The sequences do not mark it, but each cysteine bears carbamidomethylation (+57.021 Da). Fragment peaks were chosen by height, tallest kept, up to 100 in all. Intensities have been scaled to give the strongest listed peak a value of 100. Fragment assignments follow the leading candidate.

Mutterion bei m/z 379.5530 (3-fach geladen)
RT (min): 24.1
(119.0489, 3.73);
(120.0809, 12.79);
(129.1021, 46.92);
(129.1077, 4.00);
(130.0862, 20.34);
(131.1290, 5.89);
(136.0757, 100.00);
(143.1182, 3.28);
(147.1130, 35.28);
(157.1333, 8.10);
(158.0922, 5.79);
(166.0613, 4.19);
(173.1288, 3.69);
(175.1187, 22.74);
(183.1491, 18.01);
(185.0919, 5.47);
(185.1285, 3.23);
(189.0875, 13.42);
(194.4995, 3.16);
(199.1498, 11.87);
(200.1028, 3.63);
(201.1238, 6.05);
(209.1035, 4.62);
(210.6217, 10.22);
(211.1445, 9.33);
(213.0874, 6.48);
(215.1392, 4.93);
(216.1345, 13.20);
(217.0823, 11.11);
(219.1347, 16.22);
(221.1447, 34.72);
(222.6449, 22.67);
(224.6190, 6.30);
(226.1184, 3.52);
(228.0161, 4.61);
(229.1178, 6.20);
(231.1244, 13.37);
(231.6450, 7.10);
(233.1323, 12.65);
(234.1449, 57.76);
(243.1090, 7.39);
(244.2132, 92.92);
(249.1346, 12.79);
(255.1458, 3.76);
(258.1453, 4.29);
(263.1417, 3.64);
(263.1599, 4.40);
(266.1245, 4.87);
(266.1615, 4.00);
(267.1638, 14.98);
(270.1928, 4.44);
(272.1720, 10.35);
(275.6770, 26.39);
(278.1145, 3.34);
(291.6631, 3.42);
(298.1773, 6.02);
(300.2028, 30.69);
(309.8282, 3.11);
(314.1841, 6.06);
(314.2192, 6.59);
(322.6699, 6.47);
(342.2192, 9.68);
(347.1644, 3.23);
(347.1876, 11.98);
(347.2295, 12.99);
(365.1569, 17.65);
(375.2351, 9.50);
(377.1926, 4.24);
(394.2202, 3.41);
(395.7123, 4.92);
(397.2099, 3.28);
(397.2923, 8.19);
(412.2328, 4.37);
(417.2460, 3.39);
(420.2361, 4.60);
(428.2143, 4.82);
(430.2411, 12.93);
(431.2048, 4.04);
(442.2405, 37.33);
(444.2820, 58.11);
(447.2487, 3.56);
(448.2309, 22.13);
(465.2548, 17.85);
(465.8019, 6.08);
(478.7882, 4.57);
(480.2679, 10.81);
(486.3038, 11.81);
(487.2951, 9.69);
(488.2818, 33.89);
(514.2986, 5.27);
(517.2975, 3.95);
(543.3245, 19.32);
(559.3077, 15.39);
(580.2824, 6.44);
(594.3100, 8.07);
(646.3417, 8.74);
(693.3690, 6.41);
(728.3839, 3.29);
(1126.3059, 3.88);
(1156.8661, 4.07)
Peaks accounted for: 147.1130 -> y(1) +K, 234.1449 -> y(2) +S, 347.2295 -> y(3) +I, 444.2820 -> y(4) +P, 222.6449 -> y(4)²⁺, 559.3077 -> y(5) +D, 266.1615 -> b(2) +KH, 394.2202 -> b(3) +Q, 465.2548 -> b(4) +A, 233.1323 -> b(4)²⁺, 693.3690 -> b(6) +ID, 347.1876 -> b(6)²⁺, 395.7123 -> b(7)²⁺ +P, 129.1021 -> y(1)-H2O, 130.0862 -> y(1)-NH3, 216.1345 -> y(2)-H2O, 249.1346 -> b(2)-NH3, 377.1926 -> b(3)-NH3, 447.2487 -> b(4)-H2O, 448.2309 -> b(4)-NH3, 224.6190 -> b(4)-NH3²⁺, 298.1773 -> int(PIS), 397.2099 -> int(AIDP), 428.2143 -> int(QAID)
Sequences that fit:
1. KHQAIDPISK (firm)
Modified residues: none
Theoretical neutral mass: 1135.6350 Da
Bonds covered: 8 of 9
Organism: Entamoeba histolytica
Precursor neutral mass: 1135.637 Da
Order not shown by the fragments: K1-H2

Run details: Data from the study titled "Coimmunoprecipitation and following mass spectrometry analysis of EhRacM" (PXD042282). Derived from Entamoeba histolytica HM-1:IMSS. Sample details: strain: HM-1:IMSS; material: trophozoites; genotype: empty vector (pEhEx-HA mock); treatment: DSP crosslinking; medium: BIS medium; extract: anti-HA co-immunoprecipitation eluate. For digestion, trypsin was used. Instrument | Orbitrap Fusion Lumos.